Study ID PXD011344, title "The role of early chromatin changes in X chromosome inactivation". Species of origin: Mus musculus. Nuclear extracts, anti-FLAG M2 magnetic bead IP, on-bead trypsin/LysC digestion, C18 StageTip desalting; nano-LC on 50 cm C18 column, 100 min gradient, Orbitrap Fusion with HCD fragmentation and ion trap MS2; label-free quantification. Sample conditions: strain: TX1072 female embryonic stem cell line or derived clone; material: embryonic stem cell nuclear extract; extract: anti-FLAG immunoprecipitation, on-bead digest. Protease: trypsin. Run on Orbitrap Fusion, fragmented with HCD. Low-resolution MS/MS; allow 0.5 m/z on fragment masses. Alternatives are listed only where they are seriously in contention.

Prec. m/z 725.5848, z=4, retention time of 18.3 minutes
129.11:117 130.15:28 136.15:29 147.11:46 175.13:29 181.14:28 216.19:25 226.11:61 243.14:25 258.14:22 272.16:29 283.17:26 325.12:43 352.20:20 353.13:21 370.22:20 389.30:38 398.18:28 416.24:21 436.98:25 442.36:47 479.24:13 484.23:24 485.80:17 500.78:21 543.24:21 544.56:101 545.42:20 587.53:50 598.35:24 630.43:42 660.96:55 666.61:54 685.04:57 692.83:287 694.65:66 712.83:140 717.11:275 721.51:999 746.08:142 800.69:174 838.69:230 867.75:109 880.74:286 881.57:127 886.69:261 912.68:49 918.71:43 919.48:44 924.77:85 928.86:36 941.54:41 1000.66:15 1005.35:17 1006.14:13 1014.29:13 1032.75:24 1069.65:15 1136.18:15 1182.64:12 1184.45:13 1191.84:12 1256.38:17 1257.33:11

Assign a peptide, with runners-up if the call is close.
QNGSNDSDRYSDNDEDSKIELKLEK
Confidence: confident, 99%

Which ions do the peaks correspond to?
129.11 (y1-H2O) | 136.15 (Y immonium) | 147.11 (y1) | 226.11 (b2-NH3) | 243.14 (b2) | 258.14 (y2-H2O) | 272.16 (a3) | 283.17 (b3-NH3) | 370.22 (b4-NH3) | 389.30 (y3) | 436.98 (y7(2+)) | 484.23 (b5-NH3) | 500.78 (y8(2+)) | 544.56 (y9(2+)) | 598.35 (b6-H2O) | 630.43 (y5) | 666.61 (y11(2+)) | 721.51 (prec-H2O(4+)) | 800.69 (y20(3+)) | 838.69 (y14(2+) or y21(3+)) | 867.75 (y22(3+)) | 880.74 (y23-H2O(3+) or y23-NH3(3+)) | 886.69 (y23(3+)) | 924.77 (y24(3+)) | 1000.66 (y8)

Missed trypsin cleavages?
3 found, after R9, K18 and K22.

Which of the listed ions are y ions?
y1, y3, y5, y7, y8, y9, y11, y20, y22, y23 and y24.

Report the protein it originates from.
Lamina-associated polypeptide 2, isoforms beta/delta/epsilon/gamma (Tmpo, Q61029), residues 173 to 197.

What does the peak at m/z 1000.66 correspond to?
m/z 1000.66: y8, the last 8 residues (KIELKLEK), charge 1+.